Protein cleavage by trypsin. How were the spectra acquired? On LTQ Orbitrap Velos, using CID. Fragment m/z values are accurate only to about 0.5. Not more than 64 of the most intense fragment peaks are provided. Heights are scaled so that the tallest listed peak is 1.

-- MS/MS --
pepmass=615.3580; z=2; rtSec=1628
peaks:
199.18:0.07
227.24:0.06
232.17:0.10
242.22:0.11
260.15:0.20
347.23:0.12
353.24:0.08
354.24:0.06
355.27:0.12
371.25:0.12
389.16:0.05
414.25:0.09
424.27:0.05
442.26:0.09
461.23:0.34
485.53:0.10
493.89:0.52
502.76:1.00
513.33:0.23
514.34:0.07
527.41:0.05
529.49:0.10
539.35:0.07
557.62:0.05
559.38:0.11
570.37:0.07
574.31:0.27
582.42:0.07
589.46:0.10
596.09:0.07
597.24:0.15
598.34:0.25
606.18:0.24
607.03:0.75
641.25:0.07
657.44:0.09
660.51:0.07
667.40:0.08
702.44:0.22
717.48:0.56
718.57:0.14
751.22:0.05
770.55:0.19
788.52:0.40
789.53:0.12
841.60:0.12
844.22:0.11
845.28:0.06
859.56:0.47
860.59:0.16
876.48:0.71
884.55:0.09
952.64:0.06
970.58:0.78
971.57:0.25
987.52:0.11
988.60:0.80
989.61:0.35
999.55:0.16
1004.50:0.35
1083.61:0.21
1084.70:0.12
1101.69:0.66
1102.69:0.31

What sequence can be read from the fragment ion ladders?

Precursor m/z 615.3580 at 2+ works out to 1228.701 Da neutral mass.

y series, C-terminal residue first, counted from water plus a proton (19.018):
y2 260.15: +241.13 = possibly K/Q + L/I
y3 389.16: +129.01 = E
y5 589.46: +200.30 = possibly A + E, or C + P, or L/I + S, or T + V
y6 660.51: +71.05 = A
y7 717.48: +56.97 = G
y8 788.52: +71.04 = A
y9 859.56: +71.04 = A
y10 988.60: +129.04 = E
y11 1101.69: +113.09 = L/I
MH+ exceeds the last y ion by 128.02, corresponding to K/Q

Here is the b series, read from the N-terminus and starting from a proton (1.007):
b2 242.22: +241.21 = possibly K/Q + L/I
b3 371.25: +129.03 = E
b4 442.26: +71.01 = A
b5 513.33: +71.07 = A
b6 570.37: +57.04 = G
b ion 841.60: +271.23 = possibly D + R
b ion 970.58: +128.98 = E
b ion 1083.61: +113.03 = L/I
Subtract the last b ion from the whole peptide (MH+, less water): 128.09 = K/Q

Reading, N- to C-terminus: (K/Q)LEAAGA<200.30>EL(K/Q) (unresolved stretches are given as masses). L stands for leucine or isoleucine, which have the same mass.

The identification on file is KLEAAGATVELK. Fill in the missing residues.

Gap 200.30 -> TV (200.116)
Calculated mass 1228.703 Da; observed 1228.701 Da.

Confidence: almost certain
Explained peaks:
260.15  y2
389.16  y3
589.46  y5
660.51  y6
717.48  y7
788.52  y8
859.56  y9
988.60  y10
1101.69  y11
242.22  b2
371.25  b3
442.26  b4
513.33  b5
570.37  b6
841.60  b9
970.58  b10
1083.61  b11
770.55  y8-H2O
353.24  b3-H2O
424.27  b4-H2O
952.64  b10-H2O
414.25  a4
514.34  b5 M+1
718.57  y7 M+1
789.53  y8 M+1
860.59  y9 M+1
989.61  y10 M+1
1084.70  b11 M+1
1102.69  y11 M+1